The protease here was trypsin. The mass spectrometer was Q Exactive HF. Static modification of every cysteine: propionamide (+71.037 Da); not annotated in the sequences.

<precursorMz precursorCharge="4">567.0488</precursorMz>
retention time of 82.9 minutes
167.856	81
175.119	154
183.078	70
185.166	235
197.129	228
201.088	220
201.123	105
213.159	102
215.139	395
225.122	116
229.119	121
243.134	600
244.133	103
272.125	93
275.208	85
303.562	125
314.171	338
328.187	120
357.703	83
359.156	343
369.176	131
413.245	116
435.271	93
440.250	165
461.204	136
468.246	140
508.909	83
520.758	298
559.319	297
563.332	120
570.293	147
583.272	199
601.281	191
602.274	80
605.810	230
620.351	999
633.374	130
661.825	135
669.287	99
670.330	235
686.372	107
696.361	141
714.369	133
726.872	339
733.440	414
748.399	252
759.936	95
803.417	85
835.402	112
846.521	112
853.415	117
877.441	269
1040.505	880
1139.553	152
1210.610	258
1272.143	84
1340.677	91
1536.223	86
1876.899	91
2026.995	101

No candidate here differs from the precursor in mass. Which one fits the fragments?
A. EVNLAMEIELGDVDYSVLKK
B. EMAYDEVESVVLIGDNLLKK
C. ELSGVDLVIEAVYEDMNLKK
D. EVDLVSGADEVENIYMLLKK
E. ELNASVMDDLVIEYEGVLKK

C - ELSGVDLVIEAVYEDMNLKK.

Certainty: 0.99
Peak identities: 1040.505 y(8), 243.134 b(2), 215.139 a(2), 359.156 internal-SGVD, 726.872 y(12)^2+, 314.171 internal-IEA, 520.758 y(8)^2+, 877.441 y(7), 1210.610 y(10), 748.399 y(6), 670.330 y(11)^2+, 185.166 internal-LV-CO, 605.810 y(10)^2+, 201.088 internal-EA, 583.272 b(6)-H2O, 601.281 b(6), 570.293 y(9)^2+, 696.361 b(7)-H2O, 468.246 b(5)-H2O, 661.825 y(11)-NH3^2+, 714.369 b(7), 369.176 b(4)-H2O, 633.374 y(5), 229.119 internal-DL, 328.187 internal-VDL, 225.122 b(2)-H2O, 686.372 a(7), 201.123 internal-LS, 213.159 internal-LV, 272.125 internal-GVD, 275.208 y(2), 183.078 internal-EA-H2O
Another precursor seems to contribute: YTEQFLALIGQFIR, 3+, precursor 566.98. Ions: 175.119 y(1), 435.271 y(3), 563.332 y(4), 620.351 y(5), 669.287 b(5), 846.521 y(7)